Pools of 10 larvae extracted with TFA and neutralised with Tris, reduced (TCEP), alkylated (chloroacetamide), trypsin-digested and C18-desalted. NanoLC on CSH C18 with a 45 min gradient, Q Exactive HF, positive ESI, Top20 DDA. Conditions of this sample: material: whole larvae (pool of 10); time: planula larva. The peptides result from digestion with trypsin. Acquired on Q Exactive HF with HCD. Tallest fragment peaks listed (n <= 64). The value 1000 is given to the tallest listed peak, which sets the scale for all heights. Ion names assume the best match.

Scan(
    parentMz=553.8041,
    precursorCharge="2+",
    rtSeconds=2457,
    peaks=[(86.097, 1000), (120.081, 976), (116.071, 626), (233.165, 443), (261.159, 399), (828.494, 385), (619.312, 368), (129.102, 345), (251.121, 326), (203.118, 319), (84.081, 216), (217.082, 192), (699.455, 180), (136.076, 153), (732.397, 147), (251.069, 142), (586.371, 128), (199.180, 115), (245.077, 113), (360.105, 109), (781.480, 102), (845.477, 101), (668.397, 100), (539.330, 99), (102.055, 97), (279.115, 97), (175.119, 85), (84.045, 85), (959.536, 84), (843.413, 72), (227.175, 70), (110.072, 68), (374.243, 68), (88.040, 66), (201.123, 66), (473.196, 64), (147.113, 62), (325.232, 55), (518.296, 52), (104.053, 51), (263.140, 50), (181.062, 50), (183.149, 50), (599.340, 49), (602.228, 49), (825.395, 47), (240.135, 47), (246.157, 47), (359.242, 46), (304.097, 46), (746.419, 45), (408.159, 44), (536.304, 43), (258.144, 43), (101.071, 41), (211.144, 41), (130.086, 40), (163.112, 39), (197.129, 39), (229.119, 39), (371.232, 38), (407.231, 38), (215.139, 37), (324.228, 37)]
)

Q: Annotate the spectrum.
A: y1 (175.12), y2 (246.16), y3 (359.24), y5 (586.37), y6 (699.46), y7 (828.49), y8 (959.54), b2 (279.12), b3 (408.16), a2 (251.12), immonium E-H2O (84.05), immonium L/I (86.10), immonium E (102.06), immonium M (104.05), immonium F (120.08)

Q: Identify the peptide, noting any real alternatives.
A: {"FMELNLLAR": 0.99}

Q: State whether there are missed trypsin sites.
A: No, none.

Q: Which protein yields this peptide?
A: Prefoldin subunit 3 (pdam_00007334, A0A3M6V1L1, Pocillopora damicornis), residues 65 to 73 (shared; other genes: 1).

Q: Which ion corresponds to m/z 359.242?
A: What appears at m/z 359.242 is y3, namely the last 3 residues (LAR), charge 1+.